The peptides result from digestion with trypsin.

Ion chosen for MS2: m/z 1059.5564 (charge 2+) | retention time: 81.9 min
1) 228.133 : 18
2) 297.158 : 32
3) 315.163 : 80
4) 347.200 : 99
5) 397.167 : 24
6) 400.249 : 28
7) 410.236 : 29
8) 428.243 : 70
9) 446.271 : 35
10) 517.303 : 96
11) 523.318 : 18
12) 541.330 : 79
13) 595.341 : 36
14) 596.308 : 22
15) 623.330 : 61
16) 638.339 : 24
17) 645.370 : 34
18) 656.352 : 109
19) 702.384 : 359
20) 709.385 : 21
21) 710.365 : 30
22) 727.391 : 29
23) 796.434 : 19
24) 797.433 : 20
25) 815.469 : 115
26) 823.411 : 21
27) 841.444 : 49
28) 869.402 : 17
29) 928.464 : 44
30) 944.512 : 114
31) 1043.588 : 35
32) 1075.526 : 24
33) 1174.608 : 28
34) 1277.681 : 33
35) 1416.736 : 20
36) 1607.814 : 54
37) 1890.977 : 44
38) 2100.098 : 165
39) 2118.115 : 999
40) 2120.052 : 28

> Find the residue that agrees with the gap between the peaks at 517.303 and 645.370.
The spacing comes out at 128.067. That corresponds to glutamine (Q), residue mass 128.059.

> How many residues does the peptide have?
Residues: 20.

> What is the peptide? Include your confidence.
INSLLDANSFVEIGQAVTAR [99%]

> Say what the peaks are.
347.200: y3 | 446.271: y4 | 517.303: y5 | 645.370: y6 | 702.384: y7 | 815.469: y8 | 944.512: y9 | 1043.588: y10 | 1277.681: y12 | 1890.977: y18 | 228.133: b2 | 315.163: b3 | 428.243: b4 | 541.330: b5 | 656.352: b6 | 727.391: b7 | 841.444: b8 | 928.464: b9 | 1075.526: b10 | 1174.608: b11 | 1416.736: b13 | 297.158: b3-H2O | 410.236: b4-H2O | 523.318: b5-H2O | 638.339: b6-H2O | 709.385: b7-H2O | 710.365: b7-NH3 | 823.411: b8-H2O | 400.249: a4 | 2118.115: prec

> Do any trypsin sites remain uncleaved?
No site was missed.

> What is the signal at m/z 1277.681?
The ion observed at m/z 1277.681 is y12. It represents the last 12 residues (SFVEIGQAVTAR), charge 1+.

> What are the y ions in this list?
y3, y4, y5, y6, y7, y8, y9, y10, y12 and y18.

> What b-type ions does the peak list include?
b2, b3, b4, b5, b6, b7, b8, b9, b10, b11 and b13.